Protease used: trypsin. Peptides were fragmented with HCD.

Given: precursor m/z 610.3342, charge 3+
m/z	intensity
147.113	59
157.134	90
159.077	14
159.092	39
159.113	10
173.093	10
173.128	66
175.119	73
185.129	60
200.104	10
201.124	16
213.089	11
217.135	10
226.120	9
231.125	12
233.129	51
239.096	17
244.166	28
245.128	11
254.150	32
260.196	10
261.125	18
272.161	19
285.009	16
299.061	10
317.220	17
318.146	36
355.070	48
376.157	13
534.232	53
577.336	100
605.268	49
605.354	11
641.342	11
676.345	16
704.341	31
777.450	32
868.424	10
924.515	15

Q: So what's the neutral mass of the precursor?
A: The calculation (m/z − 1.00728) × 3 returns 1827.981 Da.

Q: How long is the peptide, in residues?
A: It has 17 residues.

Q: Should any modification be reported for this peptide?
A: Negative.

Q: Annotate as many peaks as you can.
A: 147.113: y1, 260.196: y2, 317.220: y3, 159.113: y3++, 577.336: y5, 777.450: y7, 924.515: y8, 641.342: y12++, 185.129: b2, 272.161: b3, 254.150: b3-H2O, 157.134: a2, 244.166: a3, 159.077: int AS, 173.128: int SL-CO, 201.124: int SL, 233.129: int PY-CO, 261.125: int PY, 318.146: int PYG

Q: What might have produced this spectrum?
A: IASLYGGDKFSLPYGIK
Confidence: 0.99
Could also be: none

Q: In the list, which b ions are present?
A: b2 and b3.